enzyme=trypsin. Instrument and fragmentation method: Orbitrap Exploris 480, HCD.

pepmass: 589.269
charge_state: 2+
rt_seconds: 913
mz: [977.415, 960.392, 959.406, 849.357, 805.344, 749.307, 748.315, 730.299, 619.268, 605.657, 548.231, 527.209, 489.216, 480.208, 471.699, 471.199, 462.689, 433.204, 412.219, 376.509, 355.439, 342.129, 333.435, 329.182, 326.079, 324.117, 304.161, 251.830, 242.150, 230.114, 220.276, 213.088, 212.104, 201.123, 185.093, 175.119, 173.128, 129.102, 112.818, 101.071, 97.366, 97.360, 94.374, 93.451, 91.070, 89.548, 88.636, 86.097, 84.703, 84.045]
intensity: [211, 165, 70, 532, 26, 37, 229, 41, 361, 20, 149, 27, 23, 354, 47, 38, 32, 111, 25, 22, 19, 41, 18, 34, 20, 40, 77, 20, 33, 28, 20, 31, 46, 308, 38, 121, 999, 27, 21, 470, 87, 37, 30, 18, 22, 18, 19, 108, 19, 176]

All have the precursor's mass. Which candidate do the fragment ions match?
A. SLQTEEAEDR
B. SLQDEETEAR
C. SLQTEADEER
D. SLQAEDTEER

The answer is C, SLQTEADEER.

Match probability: 99%
Marked peaks:
173.128,a2
849.357,y7
101.071,Imm-Q
619.268,y5
480.208,y8-H2O^2
201.123,b2
748.315,y6
977.415,y8
84.045,Imm-E-H2O
960.392,y8-NH3
548.231,y4
175.119,y1
433.204,y3
86.097,Imm-L/I
304.161,y2
959.406,y8-H2O
212.104,internal QT-H2O
730.299,y6-H2O
329.182,b3
242.150,internal LQ
230.114,internal QT
412.219,b4-H2O
489.216,y8^2